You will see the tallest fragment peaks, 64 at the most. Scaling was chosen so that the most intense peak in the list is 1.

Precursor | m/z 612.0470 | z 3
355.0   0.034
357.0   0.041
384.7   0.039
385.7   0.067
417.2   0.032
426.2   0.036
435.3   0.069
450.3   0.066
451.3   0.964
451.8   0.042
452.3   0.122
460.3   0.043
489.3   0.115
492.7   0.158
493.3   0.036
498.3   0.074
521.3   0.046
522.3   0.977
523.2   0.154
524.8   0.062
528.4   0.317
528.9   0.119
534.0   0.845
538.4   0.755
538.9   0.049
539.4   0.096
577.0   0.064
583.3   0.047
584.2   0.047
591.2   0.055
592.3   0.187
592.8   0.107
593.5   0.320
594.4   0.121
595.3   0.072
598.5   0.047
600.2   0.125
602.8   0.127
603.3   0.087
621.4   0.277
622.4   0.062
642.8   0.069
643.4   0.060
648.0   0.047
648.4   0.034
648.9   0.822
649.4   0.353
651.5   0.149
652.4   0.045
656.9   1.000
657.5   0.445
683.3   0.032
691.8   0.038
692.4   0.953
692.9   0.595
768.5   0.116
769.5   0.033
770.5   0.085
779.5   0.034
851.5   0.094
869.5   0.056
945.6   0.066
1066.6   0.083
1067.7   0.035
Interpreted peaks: y1 451.3, y2 538.4, y3 651.5, y4 779.5, b2 489.3, b4 657.5, b5 770.5, b6 869.5, b6^2 435.3, b7^2 492.7, b8^2 528.4, b9^2 592.3, b10^2 648.9, b11^2 692.4, y2-17 521.3, y3 iso1 652.4
Proposed peptides:
1. [+304.2071]-LAPAIVDAQLSK[+304.2071] 99%
Calculated mass: 1833.1221 Da
Error: -1.6 ppm
Intensity explained: 42%
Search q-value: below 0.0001
Observed mass: 1833.119 Da
Order not shown by the fragments: L1-A2, P3-A4

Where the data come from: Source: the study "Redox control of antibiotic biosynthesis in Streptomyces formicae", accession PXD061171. Organism(s): Streptomyces formicae. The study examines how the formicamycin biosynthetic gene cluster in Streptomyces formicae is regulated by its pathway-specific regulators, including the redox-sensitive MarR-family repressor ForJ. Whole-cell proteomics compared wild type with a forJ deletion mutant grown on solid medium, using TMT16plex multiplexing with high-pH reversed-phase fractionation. Experimental condition: material: whole-cell biomass; medium: SFM agar; time: 5 days growth. Proteolytic enzyme: trypsin. Fragmentation was carried out by CID, with Orbitrap Eclipse as the instrument. Expect fragment mass errors of up to 0.5 m/z.